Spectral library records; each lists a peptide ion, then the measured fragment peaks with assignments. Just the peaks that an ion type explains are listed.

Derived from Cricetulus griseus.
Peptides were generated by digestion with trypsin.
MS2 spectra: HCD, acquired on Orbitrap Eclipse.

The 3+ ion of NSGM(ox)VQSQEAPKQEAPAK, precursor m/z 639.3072
174.087 467 a2
202.082 607 b2
205.063 82 int GM(ox)
216.098 122 int QS
228.135 80 int VQ
259.103 209 b3
292.094 87 int SGM(ox)
315.202 455 y3
386.239 251 y4
389.113 124 b4-NH3
406.142 120 b4
434.746 215 y8^2
470.267 157 y9^2
505.210 87 b5
554.296 161 int PKQEA
590.302 89 y11-NH3^2
617.974 95 parent-CH4SO^3
618.309 163 parent-CH4SO^3 iso1
633.306 174 parent-H2O^3
642.333 563 y12^2
697.358 247 y13-H2O^2
697.849 615 y13-NH3^2
706.362 710 y13^2
747.373 106 y14-NH3^2
755.896 999 y14^2
829.412 139 y15^2
848.927 82 y16-H2O^2
857.926 472 y16^2
868.484 608 y8
939.539 211 y9
1068.565 141 y10
1283.647 190 y12
Probability correct: 0.99

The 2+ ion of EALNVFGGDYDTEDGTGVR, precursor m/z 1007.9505
173.092 49 a2
175.119 74 y1
183.077 42 b2-H2O
186.124 97 int NV-CO
201.087 184 b2
214.119 84 int NV
216.098 50 int GTG
228.133 198 int LN
296.161 104 b3-H2O
299.172 44 int ALN
314.170 103 b3
327.204 68 int LNV
398.241 43 int ALNV
400.219 38 a4
410.204 157 b4-H2O
428.212 193 b4
489.276 338 y5
499.286 85 a5
509.271 240 b5-H2O
510.262 120 b5-NH3
527.281 194 b5
604.306 79 y6
657.323 40 b6-NH3
834.396 204 y8
949.420 125 y9
999.448 40 parent-NH3^2
999.958 64 parent-NH3^2 iso1
1112.486 214 y10
1284.525 242 y12
1324.540 36 y13-NH3
1341.553 908 y13
1488.620 999 y14
1587.695 176 y15
1701.753 55 y16
Probability correct: 0.99